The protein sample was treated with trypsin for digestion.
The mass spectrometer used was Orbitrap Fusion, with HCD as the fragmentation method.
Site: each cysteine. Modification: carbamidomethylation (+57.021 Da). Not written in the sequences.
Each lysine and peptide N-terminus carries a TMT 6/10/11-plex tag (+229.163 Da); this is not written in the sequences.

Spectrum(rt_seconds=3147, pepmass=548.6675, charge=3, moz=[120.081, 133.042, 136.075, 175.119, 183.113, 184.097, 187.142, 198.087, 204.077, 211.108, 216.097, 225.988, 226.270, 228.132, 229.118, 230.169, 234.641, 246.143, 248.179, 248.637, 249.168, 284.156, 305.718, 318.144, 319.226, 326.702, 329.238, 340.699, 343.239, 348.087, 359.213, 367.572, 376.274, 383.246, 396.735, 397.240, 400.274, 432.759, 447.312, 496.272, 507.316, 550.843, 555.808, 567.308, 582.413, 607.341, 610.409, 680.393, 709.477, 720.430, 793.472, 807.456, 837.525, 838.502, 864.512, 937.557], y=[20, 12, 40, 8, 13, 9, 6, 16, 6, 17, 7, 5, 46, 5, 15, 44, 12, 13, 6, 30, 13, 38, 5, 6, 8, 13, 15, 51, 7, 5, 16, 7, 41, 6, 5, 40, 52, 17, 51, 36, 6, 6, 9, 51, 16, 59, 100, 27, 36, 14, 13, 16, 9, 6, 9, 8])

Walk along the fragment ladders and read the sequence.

The precursor ion at m/z 548.6675 carries charge 3+, so its neutral mass is 1642.981 Da.

Here is the y series, read from the C-terminus and starting from water plus a proton (19.018):
y1 376.274: +357.256 = K(+229.16)
y2 447.312: +71.038 = A
y3 607.341: +160.029 = C(+57.02)
y4 720.430: +113.089 = L/I
y5 807.456: +87.026 = S
The gap from the last y ion to the whole peptide (MH+) is 836.53, which corresponds to a gap (residues unknown)

b ions, from the N-terminus, starting at a proton (1.007):
b1 329.238: +328.231 = V with the terminal +229.16
b2 400.274: +71.036 = A
b4 610.409: +210.135 = a gap consistent with L/I + P
b5 709.477: +99.068 = V

b 709.477 plus y 807.456 differs from the neutral mass plus two protons by 128.06 = Q

Combined: VA(210.135 Da)VQSLCAK. These steps give only the mass of each gap. Any L could be I.

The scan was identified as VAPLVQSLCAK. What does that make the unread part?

210.135 = PL (calculated 210.137)
Calculated mass 1642.985 Da; observed 1642.981 Da.

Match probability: 99%
Assignments:
| m/z | ion |
|---|---|
| 133.042 | immonium C(cam) |
| 230.169 | cleaved tag |
| 329.238 | b1 |
| 376.274 | y1 |
| 400.274 | b2 |
| 447.312 | y2 |
| 582.413 | a4 |
| 607.341 | y3 |
| 610.409 | b4 |
| 709.477 | b5 |
| 720.430 | y4 |
| 807.456 | y5 |